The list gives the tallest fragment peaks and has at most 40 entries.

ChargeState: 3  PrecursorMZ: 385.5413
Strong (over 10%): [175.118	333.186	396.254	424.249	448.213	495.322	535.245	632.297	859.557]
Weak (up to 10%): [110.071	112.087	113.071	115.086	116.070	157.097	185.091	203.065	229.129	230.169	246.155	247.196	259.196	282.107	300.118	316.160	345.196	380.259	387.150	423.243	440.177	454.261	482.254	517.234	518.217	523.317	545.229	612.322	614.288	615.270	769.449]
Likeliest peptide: (+229.16)-GHVPSDSAR - almost certain, 99%
PTMs: a TMT 6/10/11-plex tag on the N-terminus
Formula: C45[13C]4H80N15[15N]O16
Share of listed intensity explained: 88%
Bond coverage: 7 of 8
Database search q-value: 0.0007
Protein's organism: Nematostella vectensis
Observed mass: 1153.602 Da
Assignments: 175.118 y1; 246.155 y2; 333.186 y3; 448.213 y4; 535.245 y5; 632.297 y6; 424.249 b2; 523.317 b3; 229.129 y2-NH3; 316.160 y3-NH3; 517.234 y5-H2O; 518.217 y5-NH3; 614.288 y6-H2O; 615.270 y6-NH3; 345.196 b5-H2O 2+; 259.196 a1; 396.254 a2; 495.322 a3; 157.097 int. PS-CO; 185.091 int. PS; 203.065 int. SD; 282.107 int. PSD-H2O; 300.118 int. PSD; 387.150 int. PSDS; 110.071 Imm-H; 112.087 Imm-R-NH3; 230.169 whole tag

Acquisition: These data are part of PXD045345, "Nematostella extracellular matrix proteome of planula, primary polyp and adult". The specimen is from Nematostella vectensis. The sample: material: decellularized mesoglea (extracellular matrix). The sample was digested using trypsin. The spectra were recorded on Q Exactive.